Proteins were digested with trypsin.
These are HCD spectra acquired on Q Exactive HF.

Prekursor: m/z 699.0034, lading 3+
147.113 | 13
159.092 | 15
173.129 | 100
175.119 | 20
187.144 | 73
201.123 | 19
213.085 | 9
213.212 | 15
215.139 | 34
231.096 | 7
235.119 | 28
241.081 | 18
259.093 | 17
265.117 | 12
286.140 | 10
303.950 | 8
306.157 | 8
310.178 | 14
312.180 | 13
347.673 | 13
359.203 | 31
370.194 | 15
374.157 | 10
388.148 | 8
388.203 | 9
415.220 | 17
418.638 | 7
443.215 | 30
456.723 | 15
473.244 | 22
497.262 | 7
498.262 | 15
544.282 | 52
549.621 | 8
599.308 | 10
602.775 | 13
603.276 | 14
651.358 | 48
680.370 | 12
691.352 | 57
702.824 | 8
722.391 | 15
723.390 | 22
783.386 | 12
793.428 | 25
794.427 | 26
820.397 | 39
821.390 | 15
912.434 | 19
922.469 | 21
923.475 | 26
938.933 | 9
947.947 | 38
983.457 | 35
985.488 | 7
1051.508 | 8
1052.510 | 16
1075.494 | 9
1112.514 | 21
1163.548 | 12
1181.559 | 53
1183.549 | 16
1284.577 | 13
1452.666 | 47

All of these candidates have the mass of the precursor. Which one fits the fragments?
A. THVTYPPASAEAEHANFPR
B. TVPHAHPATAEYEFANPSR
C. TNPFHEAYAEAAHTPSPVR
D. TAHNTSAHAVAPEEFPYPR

Chosen: B (TVPHAHPATAEYEFANPSR). The number of matched b and y ions is 2 for A, 14 for B, 2 for C and 2 for D.

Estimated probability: 99%
Labelled peaks:
173.129 → a2
691.352 → y6
544.282 → y5
1452.666 → y13
820.397 → y7
947.947 → y17^2
983.457 → y8
359.203 → y3
443.215 → internal-PHAH
473.244 → y4
1112.514 → y9
175.119 → y1
201.123 → b2
1183.549 → y10
1284.577 → y11
938.933 → y17-18^2
702.824 → b13^2
306.157 → internal-PHA